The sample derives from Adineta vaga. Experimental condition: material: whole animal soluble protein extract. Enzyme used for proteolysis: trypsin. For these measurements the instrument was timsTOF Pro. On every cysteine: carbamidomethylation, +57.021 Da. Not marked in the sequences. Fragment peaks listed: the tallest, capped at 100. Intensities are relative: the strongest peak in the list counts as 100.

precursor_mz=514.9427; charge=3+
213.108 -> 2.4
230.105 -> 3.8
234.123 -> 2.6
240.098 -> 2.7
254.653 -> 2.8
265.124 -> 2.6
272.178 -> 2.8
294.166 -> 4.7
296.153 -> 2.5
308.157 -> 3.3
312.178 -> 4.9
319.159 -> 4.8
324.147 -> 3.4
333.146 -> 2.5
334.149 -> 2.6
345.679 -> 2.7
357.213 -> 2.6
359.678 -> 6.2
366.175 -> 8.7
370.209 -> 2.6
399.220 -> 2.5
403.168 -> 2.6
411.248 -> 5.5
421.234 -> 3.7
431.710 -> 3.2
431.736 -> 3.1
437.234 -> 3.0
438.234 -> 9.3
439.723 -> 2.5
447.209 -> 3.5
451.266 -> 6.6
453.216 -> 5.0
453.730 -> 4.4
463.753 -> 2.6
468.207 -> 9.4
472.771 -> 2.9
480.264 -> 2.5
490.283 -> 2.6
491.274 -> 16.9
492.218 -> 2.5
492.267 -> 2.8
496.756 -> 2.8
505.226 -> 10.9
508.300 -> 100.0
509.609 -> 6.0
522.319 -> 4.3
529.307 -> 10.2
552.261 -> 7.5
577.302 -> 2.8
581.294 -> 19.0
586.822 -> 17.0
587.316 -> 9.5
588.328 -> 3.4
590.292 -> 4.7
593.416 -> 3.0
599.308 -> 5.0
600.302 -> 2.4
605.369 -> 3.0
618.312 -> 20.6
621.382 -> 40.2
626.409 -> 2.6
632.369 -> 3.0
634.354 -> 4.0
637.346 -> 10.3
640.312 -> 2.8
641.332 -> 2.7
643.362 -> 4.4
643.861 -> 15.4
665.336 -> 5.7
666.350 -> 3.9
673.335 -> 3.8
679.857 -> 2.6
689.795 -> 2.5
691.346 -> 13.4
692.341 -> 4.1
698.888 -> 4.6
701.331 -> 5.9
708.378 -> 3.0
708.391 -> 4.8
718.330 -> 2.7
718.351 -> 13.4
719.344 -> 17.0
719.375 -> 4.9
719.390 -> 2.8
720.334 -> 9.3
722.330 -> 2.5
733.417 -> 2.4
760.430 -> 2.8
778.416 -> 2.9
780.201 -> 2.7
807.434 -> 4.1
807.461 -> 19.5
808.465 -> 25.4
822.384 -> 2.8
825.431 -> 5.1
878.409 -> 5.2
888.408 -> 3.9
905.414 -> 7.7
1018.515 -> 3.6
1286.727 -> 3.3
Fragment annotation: [(312.18, "y2+"), (411.25, "y3+"), (508.30, "y4+"), (254.65, "y4++"), (621.38, "y5+"), (807.46, "y6+"), (472.77, "y7++"), (529.31, "y8++"), (586.82, "y9++"), (643.36, "y10++"), (599.31, "b5+"), (294.17, "y2-H2O+"), (491.27, "y4-NH3+"), (634.35, "y10-H2O++"), (698.89, "y11-H2O++"), (240.10, "b2-H2O+"), (468.21, "b4-H2O+"), (581.29, "b5-H2O+"), (718.35, "b6-H2O+"), (719.34, "b6-NH3+"), (359.68, "b6-H2O++"), (905.41, "b7-NH3+"), (453.22, "b7-NH3++"), (1018.52, "b8-NH3+"), (296.15, "internal-HW-CO"), (324.15, "internal-HW"), (366.18, "internal-DLH"), (437.23, "internal-LHW"), (552.26, "internal-DLHW")]
Best hit: QELDLHWIPVHR
Match confidence: 99%
Theoretical neutral mass: 1541.8103 Da
Mass error: -2.6 ppm
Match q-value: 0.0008
Residues the ladder does not order: Q1-E2, H11-R12